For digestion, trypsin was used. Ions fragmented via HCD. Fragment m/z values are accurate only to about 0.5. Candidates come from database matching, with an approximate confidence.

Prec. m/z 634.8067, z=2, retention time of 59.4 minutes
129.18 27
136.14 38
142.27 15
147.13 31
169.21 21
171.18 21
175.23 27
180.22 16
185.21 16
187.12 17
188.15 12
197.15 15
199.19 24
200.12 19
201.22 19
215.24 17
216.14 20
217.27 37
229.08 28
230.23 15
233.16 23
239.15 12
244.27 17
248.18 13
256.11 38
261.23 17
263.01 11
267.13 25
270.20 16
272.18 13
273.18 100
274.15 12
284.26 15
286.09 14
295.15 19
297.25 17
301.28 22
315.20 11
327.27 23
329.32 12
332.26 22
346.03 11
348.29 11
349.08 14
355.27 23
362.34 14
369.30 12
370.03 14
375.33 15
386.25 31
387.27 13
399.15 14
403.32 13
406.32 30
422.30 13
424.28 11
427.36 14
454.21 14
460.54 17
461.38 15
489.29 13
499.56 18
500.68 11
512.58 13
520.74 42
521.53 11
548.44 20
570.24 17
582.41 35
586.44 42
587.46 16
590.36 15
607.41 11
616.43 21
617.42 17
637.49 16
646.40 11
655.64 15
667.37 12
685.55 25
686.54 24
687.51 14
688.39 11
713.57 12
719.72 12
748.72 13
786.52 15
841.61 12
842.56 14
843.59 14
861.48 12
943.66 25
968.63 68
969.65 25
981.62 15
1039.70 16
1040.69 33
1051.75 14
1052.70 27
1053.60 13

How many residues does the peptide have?
A total of 11 residues.

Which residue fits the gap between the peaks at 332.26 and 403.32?
The difference is 71.06, which corresponds to alanine (A), residue mass 71.04.

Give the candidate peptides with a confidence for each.
NWPYAYAAGQK
Reliability: high

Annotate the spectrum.
273.18 (a2), 968.63 (y9), 136.14 (immonium Y), 147.13 (y1), 386.25 (y4-17), 969.65 (y9 isotope), 332.26 (y3), 301.28 (b2), 637.49 (y6), 403.32 (y4)

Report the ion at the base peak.
The peak at m/z 273.18 is assigned to a2, which represents the first 2 residues (NW), charge 1+, minus CO.

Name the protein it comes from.
Probable ABC transporter-binding protein DR_1438 (DR_1438, Q9RUE8), residues 263 to 273.

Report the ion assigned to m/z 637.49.
The signal at m/z 637.49 corresponds to y6, namely the last 6 residues (YAAGQK), charge 1+.